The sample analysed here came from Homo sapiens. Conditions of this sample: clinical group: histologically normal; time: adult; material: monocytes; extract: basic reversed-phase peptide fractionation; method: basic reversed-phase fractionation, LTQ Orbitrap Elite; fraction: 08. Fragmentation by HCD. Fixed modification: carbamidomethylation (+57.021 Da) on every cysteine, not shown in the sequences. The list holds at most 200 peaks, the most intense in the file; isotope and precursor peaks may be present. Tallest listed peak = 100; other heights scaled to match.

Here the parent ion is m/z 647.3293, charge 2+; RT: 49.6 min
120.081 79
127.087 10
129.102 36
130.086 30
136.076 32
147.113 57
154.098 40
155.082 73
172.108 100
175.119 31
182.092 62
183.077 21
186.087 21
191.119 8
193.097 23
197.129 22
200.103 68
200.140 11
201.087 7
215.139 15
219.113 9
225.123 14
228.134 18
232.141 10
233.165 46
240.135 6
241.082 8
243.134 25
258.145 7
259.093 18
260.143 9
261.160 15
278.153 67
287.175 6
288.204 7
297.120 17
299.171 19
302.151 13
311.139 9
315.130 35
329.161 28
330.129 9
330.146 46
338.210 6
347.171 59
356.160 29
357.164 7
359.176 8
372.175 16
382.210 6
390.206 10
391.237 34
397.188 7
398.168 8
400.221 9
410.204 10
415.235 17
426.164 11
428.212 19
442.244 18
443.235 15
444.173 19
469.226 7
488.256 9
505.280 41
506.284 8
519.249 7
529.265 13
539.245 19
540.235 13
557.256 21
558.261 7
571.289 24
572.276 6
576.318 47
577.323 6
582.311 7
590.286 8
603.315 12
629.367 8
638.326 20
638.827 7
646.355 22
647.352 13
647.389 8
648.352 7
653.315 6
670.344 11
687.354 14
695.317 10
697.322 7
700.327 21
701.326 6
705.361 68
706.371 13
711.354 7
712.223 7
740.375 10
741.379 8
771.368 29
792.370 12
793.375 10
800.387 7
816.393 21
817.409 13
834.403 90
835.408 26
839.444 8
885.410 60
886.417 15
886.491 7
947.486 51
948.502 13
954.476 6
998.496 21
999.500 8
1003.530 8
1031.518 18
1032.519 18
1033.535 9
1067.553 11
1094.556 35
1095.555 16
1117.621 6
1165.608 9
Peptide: QAFLEEANLMK, secure
Modified residues: none
Elemental formula: C57H92N14O18S
Calculated mass: 1292.6435 Da
Precursor error: +0.4 ppm
From protein: Tyrosine-protein kinase Lyn (LYN, P07948)
Protein positions: 285-295
Species: Homo sapiens
Order not fixed by the main ion series: Q1-A2
Fragment assignments: 172.108 [a2], 834.403 [y7], 120.081 [Imm-F], 200.103 [b2], 705.361 [y6], 278.153 [y2], 182.092 [b2-H2O], 885.410 [b8-H2O], 347.171 [b3], 147.113 [y1], 947.486 [y8], 576.318 [y5], 330.146 [b3-NH3], 233.165 [internal FL-CO], 505.280 [y4], 129.102 [y1-H2O], 315.130 [internal EAN], 1094.556 [y9], 391.237 [y3], 130.086 [y1-NH3], 771.368 [b7-H2O], 329.161 [b3-H2O], 835.408 [y7 isotope], 243.134 [internal LE], 571.289 [b5-H2O], 186.087 [internal AN], 183.077 [b2-NH3], 998.496 [b9-H2O], 816.393 [y7-H2O], 700.327 [b6-H2O], 638.326 [precursor-H2O++], 444.173 [internal EEAN], 428.212 [internal EANL], 299.171 [internal ANL], 259.093 [internal EE], 442.244 [b4-H2O], 228.134 [internal NL], 297.120 [internal EAN-H2O], 372.175 [internal LEE], 1095.555 [y9 isotope], 261.160 [internal FL], 215.139 [internal LE-CO], 886.417 [b8-H2O isotope], 225.123 [internal LE-H2O], 687.354 [y6-H2O], 706.371 [y6 isotope], 200.140 [internal NL-CO], 390.206 [internal FLE], 260.143 [y2-H2O], 219.113 [internal AF], 330.129 [internal EEA], 488.256 [y4-NH3], 359.176 [internal NLM], 999.500 [b9-H2O isotope], 191.119 [internal AF-CO], 506.284 [y4 isotope], 241.082 [internal EE-H2O], 638.827 [precursor-H2O++ isotope], 201.087 [internal EA], 701.326 [b6-H2O isotope], 577.323 [y5 isotope], 572.276 [b5-NH3]